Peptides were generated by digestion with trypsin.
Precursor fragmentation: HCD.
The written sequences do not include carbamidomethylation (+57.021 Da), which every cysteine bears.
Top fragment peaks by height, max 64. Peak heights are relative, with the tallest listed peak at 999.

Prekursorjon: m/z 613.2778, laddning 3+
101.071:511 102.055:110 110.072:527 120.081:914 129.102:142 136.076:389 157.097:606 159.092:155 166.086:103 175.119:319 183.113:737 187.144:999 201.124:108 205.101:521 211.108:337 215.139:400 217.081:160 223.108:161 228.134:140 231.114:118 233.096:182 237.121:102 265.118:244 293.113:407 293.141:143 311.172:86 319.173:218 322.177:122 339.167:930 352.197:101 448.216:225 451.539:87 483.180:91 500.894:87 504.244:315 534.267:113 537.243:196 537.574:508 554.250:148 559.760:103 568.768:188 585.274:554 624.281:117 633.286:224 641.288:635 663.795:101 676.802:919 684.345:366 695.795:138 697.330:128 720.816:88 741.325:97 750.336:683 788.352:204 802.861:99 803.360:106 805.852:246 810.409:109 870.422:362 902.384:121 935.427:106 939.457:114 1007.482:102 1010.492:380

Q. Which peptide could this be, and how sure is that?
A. (-17.03)-QVQFSEEHWVHESGR
Posterior probability: 99%

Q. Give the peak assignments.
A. 175.12 = y1 | 319.17 = y3 | 448.22 = y4 | 585.27 = y5 | 293.14 = y5^2 | 684.35 = y6 | 870.42 = y7 | 1007.48 = y8 | 504.24 = y8^2 | 568.77 = y9^2 | 633.29 = y10^2 | 676.80 = y11^2 | 750.34 = y12^2 | 211.11 = b2 | 339.17 = b3 | 559.76 = y9-H2O^2 | 624.28 = y10-H2O^2 | 741.33 = y12-H2O^2 | 805.85 = y13-NH3^2 | 183.11 = a2 | 311.17 = a3 | 217.08 = internal SE | 228.13 = internal VQ | 483.18 = internal SEEH | 101.07 = imm. Q | 102.06 = imm. E | 110.07 = imm. H | 120.08 = imm. F | 159.09 = imm. W

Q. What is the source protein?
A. Basement membrane-specific heparan sulfate proteoglycan core protein (HSPG2, P98160), residues 661 to 675.

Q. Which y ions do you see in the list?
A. y1, y3, y4, y5, y6, y7, y8, y9, y10, y11 and y12.

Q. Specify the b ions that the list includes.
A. b2 and b3.

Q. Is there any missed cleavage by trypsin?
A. No missed cleavages.